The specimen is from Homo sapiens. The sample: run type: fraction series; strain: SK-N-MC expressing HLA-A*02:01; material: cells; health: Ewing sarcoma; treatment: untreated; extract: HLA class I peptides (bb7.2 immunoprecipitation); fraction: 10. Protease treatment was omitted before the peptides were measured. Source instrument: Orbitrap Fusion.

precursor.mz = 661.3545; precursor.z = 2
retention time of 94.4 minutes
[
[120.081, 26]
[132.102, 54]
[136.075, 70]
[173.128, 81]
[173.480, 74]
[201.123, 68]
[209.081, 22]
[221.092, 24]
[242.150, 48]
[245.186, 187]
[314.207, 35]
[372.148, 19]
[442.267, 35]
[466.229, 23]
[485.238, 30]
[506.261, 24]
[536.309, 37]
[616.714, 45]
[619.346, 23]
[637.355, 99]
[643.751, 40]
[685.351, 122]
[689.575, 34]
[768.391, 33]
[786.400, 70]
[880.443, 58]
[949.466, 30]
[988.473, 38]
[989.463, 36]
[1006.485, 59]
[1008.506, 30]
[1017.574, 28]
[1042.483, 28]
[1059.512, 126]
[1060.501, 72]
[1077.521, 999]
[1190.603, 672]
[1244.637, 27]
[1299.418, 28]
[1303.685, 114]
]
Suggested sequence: SILQNETYGALL
Estimated confidence: near certain, 99%
PTMs: none; Elemental formula: C59H96N14O20; Bond coverage: 9 of 11; Protein: Arf-GAP with SH3 domain, ANK repeat and PH domain-containing protein 2 (ASAP2, O43150); Neutral mass: 1320.694 Da; Residues the ladder does not order: S1-I2, N5-E6
Ion assignments:
- y1 +L, 132.102
- y2 +L, 245.186
- y5 +YGA, 536.309
- y6 +T, 637.355
- y8 +NE, 880.443
- y9 +Q, 1008.506
- b2 +SI, 201.123
- b3 +L, 314.207
- b4 +Q, 442.267
- b6 +NE, 685.351
- b7 +T, 786.400
- b8 +Y, 949.466
- b9 +G, 1006.485
- b10 +A, 1077.521
- b11 +L, 1190.603
- y6-H2O, 619.346
- b7-H2O, 768.391
- b9-H2O, 988.473
- b9-NH3, 989.463
- b10-H2O, 1059.512
- b10-NH3, 1060.501
- a2, 173.128
- YG internal, 221.092
- LQ internal, 242.150
- QNE internal, 372.148
- LQNE internal, 485.238
- immonium Y, 136.075